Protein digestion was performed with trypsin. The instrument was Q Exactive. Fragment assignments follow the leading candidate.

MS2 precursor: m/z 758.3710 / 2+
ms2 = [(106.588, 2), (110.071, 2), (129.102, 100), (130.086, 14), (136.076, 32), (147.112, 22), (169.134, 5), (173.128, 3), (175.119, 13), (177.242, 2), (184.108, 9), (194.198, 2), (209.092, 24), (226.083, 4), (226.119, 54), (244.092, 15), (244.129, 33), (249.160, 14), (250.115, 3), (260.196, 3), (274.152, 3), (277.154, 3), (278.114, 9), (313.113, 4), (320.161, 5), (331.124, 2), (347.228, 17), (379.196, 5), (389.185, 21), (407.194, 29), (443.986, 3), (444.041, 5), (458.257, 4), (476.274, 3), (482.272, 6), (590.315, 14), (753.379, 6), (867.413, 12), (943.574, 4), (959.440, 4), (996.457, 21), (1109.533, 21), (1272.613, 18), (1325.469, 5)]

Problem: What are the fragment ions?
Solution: 129.102 [y_1-H2O], 226.119 [b_2-H2O], 244.129 [b_2], 136.076 [imm(Y)], 407.194 [b_3], 147.112 [y_1], 996.457 [y_8], 1109.533 [y_9], 389.185 [b_3-H2O], 1272.613 [y_10], 347.228 [y_3], 244.092 [internal-EN], 249.160 [internal-YI-CO], 590.315 [y_5], 130.086 [y_1-NH3], 867.413 [y_7], 278.114 [internal-NY], 753.379 [y_6], 379.196 [a_3], 458.257 [y_4-H2O], 313.113 [internal-NES-H2O], 226.083 [internal-EN-H2O], 277.154 [internal-YI], 476.274 [y_4], 260.196 [y_2], 331.124 [internal-NES]

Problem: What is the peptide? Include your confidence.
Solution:
1) DKYIENYNESIK [0.99]

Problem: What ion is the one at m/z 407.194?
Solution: It is b_3 at m/z 407.194: the first 3 residues (DKY), charge 1+.

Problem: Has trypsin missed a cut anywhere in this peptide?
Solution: Cleavage did not occur after K2; the total is 1.

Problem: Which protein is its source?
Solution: Mannonate dehydratase (uxuA, A0A0B7H3E3, Treponema phagedenis), residues 80 to 91.